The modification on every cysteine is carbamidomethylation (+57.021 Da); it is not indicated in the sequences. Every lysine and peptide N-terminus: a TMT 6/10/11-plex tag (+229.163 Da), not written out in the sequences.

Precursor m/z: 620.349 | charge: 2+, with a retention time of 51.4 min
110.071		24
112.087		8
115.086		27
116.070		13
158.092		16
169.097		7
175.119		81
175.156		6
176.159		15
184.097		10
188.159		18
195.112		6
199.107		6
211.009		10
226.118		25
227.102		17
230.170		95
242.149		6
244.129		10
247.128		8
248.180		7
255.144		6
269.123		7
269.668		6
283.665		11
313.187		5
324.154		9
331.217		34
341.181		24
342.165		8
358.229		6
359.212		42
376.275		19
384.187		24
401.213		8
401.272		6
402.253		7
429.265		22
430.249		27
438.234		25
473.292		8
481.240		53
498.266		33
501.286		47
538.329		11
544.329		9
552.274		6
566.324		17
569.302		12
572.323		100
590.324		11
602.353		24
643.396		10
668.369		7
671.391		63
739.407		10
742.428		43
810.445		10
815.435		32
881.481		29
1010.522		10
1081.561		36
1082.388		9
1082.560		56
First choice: EAAAVAPPER
How sure: very high
Modifications: only the fixed ones
Bond coverage: 8 of 9
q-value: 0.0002
Protein: Neurabin-2 (PPP1R9B, Q96SB3)
Position in protein: 355-364
Organism: Homo sapiens
Measured neutral mass: 1238.683 Da
Order not fixed by the main ion series: P8-E9
Interpreted peaks:
m/z 112.087: imm(R-NH3)
m/z 158.092: y1-NH3
m/z 169.097: internal AP
m/z 175.119: y1
m/z 195.112: internal PP
m/z 199.107: internal PE-CO
m/z 227.102: internal PE
m/z 230.170: whole tag
m/z 242.149: internal AAV
m/z 313.187: internal AAAV
m/z 324.154: internal PPE
m/z 331.217: a1
m/z 359.212: b1
m/z 384.187: y3-NH3
m/z 401.213: y3
m/z 402.253: a2
m/z 430.249: b2
m/z 473.292: a3
m/z 481.240: y4-NH3
m/z 498.266: y4
m/z 501.286: b3
m/z 544.329: a4
m/z 552.274: y5-NH3
m/z 569.302: y5
m/z 572.323: b4
m/z 643.396: a5
m/z 668.369: y6
m/z 671.391: b5
m/z 739.407: y7
m/z 742.428: b6
m/z 810.445: y8
m/z 881.481: y9

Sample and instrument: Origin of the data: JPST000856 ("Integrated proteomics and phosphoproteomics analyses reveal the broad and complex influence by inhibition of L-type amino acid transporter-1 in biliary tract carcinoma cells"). Sample from Homo sapiens. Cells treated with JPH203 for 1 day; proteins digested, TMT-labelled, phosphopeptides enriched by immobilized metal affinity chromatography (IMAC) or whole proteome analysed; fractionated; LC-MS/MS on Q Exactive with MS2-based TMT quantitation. The sample: strain: KKU-213; material: biliary tract cancer cells; extract: whole proteome. The peptides come from proteins digested with trypsin. Analysis was carried out on Q Exactive.